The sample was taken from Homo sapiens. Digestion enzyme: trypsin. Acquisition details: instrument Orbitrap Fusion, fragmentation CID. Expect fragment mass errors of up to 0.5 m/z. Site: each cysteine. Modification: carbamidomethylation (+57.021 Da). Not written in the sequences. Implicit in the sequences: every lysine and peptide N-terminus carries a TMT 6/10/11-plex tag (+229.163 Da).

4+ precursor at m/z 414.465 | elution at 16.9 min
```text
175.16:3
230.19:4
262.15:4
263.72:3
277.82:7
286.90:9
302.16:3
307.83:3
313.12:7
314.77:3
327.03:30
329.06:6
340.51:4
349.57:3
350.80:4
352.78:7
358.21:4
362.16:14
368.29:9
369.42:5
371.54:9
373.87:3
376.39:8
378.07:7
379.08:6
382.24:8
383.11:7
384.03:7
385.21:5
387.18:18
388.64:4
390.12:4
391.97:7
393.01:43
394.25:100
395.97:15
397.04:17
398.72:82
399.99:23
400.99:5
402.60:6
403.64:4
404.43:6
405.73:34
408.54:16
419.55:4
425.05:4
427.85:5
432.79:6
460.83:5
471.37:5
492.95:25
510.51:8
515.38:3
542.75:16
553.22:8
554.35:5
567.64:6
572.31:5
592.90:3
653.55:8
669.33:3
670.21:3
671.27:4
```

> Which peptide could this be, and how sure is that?
QLTVM[+15.9949]HM[+15.9949]PGHSR, 99%

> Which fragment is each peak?
175.16 is y(1) | 262.15 is y(2) | 553.22 is y(5) | 492.95 is y(8)²⁺ | 362.16 is y(9)³⁺ | 358.21 is b(1) | 471.37 is b(2) | 572.31 is b(3) | 286.90 is b(3)²⁺ | 382.24 is y(3)-NH3

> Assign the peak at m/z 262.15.
m/z: 262.15 | Ion: y(2) | Description: the last 2 residues (SR), charge 1+

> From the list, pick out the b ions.
b1, b2 and b3.

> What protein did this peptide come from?
Acyl-coenzyme A thioesterase MBLAC2 (MBLAC2, Q68D91), residues 161 to 172.

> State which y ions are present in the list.
y1, y2, y5, y8 and y9.